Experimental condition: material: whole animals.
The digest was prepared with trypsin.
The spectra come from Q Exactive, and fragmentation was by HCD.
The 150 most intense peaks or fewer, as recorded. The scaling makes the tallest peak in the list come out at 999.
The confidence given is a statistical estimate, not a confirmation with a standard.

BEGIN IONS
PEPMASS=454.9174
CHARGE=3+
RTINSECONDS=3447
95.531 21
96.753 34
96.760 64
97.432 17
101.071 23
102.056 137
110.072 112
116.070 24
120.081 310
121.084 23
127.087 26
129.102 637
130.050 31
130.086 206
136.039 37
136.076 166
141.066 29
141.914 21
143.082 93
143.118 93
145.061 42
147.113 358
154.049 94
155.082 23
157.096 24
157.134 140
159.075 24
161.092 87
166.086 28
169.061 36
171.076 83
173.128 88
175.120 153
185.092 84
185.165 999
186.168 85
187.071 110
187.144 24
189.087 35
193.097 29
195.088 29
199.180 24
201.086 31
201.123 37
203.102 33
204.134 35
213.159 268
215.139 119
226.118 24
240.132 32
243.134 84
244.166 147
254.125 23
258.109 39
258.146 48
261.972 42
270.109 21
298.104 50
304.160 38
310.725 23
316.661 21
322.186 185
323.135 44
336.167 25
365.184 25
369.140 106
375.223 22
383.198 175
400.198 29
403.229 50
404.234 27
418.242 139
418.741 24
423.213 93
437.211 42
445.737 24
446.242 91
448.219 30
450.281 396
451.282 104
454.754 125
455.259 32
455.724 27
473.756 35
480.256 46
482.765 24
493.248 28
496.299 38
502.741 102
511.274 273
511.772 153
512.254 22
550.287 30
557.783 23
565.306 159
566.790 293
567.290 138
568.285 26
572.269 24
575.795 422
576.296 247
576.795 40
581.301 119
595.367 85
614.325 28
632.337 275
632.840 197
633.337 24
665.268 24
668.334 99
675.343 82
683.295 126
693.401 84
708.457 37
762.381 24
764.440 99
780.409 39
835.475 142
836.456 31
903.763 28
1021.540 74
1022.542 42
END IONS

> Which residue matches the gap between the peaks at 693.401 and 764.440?
Delta = 71.039; match: alanine (A) (residue mass 71.037).

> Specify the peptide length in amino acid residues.
Residues: 12.

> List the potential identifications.
VLEGEAAKDFRK 99%

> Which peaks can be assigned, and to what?
102.056 (E immonium); 120.081 (F immonium); 121.084 (F immonium+i); 129.102 (y1-H2O); 130.086 (y1-NH3); 143.082 (int. AA); 147.113 (y1); 159.075 (int. EG-CO); 169.061 (int. EG-H2O); 185.165 (a2); 186.168 (a2+i); 187.071 (int. EG); 201.086 (int. EA); 213.159 (b2); 215.139 (int. LE-CO); 243.134 (int. LE); 258.109 (int. GEA); 418.242 (y7(2+)); 418.741 (y7(2+)+i); 450.281 (y3); 451.282 (y3+i); 473.756 (y8-H2O(2+)); 482.765 (y8(2+)); 511.274 (y9(2+)); 511.772 (y9(2+)+i); 565.306 (y4); 566.790 (y10-H2O(2+)); 567.290 (y10-H2O(2+)+i); 575.795 (y10(2+)); 576.296 (y10(2+)+i); 576.795 (y10(2+)+2i); 632.337 (y11(2+)); 632.840 (y11(2+)+i); 633.337 (y11(2+)+2i); 693.401 (y5); 764.440 (y6); 835.475 (y7); 1021.540 (y9); 1022.542 (y9+i)

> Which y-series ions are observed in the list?
y1, y3, y4, y5, y6, y7, y8, y9, y10 and y11.

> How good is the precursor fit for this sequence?
0.0 ppm, based on a calculated m/z of 454.9174.

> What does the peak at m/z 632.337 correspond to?
m/z 632.337: y11(2+), the last 11 residues (LEGEAAKDFRK), charge 2+.